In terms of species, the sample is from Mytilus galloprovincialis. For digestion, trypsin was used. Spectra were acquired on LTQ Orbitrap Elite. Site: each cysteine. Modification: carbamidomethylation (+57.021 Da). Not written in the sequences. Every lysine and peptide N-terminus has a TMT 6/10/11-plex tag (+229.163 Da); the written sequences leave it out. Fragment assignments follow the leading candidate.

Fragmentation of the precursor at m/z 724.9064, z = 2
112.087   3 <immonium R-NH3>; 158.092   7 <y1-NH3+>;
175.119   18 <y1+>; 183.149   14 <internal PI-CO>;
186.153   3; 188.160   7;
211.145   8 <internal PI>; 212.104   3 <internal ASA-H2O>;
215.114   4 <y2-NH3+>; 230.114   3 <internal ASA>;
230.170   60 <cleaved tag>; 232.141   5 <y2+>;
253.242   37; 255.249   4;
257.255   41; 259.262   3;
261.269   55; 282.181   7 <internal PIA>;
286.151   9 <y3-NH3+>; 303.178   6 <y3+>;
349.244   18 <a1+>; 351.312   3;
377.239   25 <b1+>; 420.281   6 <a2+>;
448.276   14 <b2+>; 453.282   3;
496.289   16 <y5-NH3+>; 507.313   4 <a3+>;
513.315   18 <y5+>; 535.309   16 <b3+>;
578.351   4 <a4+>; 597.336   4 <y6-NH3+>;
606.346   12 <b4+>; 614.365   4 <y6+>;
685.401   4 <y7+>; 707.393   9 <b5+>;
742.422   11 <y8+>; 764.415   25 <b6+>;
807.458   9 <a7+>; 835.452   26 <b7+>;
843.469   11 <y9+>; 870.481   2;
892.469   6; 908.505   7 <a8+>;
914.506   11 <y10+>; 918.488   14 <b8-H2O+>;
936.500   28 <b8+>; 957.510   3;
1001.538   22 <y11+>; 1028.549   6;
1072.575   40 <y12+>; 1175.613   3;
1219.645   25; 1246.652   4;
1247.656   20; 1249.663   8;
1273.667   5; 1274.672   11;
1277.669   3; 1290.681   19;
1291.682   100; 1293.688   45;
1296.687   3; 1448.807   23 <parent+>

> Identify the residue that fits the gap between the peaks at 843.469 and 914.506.
The gap equals 71.037 and corresponds to alanine (A), which has a residue mass of 71.037.

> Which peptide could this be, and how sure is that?
FASATGATPIAGR
Estimated confidence: near certain, 99%
Other possibilities: none close

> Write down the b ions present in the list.
b1, b2, b3, b4, b5, b6, b7 and b8.

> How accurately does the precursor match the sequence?
The calculated m/z is 724.9066, so the error is -0.3 ppm.

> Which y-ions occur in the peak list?
y1, y2, y3, y5, y6, y7, y8, y9, y10, y11 and y12.